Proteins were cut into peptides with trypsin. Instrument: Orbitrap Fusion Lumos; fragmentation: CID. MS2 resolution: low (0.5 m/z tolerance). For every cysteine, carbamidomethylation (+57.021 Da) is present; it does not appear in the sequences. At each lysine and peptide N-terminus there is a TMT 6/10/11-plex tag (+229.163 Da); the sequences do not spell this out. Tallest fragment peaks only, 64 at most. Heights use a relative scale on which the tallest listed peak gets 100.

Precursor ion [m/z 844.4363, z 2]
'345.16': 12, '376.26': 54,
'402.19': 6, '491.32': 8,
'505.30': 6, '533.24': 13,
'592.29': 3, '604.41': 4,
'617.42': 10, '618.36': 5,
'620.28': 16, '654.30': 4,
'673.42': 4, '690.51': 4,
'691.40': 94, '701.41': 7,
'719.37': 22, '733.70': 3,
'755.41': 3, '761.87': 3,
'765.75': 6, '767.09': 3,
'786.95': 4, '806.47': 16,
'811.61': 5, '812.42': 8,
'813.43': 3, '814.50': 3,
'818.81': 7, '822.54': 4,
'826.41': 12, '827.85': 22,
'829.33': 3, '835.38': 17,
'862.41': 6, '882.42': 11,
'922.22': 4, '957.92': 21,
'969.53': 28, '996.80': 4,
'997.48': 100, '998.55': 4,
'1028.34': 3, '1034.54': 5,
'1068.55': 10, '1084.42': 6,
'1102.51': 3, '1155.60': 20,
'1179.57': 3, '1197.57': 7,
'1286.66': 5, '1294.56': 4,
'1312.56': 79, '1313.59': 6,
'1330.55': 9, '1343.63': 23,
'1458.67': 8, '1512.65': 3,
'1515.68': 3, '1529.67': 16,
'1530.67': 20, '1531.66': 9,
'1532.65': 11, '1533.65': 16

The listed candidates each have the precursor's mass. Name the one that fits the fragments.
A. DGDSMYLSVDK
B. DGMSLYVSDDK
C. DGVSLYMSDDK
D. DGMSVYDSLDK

D fits best.

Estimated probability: 0.99
Interpreted peaks:
376.26 → y1
491.32 → y2
604.41 → y3
691.40 → y4
806.47 → y5
969.53 → y6
1068.55 → y7
1155.60 → y8
1286.66 → y9
1343.63 → y10
345.16 → b1
402.19 → b2
533.24 → b3
620.28 → b4
719.37 → b5
882.42 → b6
997.48 → b7
1084.42 → b8
1197.57 → b9
1312.56 → b10
673.42 → y4-H2O
701.41 → b5-H2O
1179.57 → b9-H2O
1294.56 → b10-H2O
505.30 → a3
592.29 → a4
835.38 → parent-H2O++
998.55 → b7 iso1
1313.59 → b10 iso1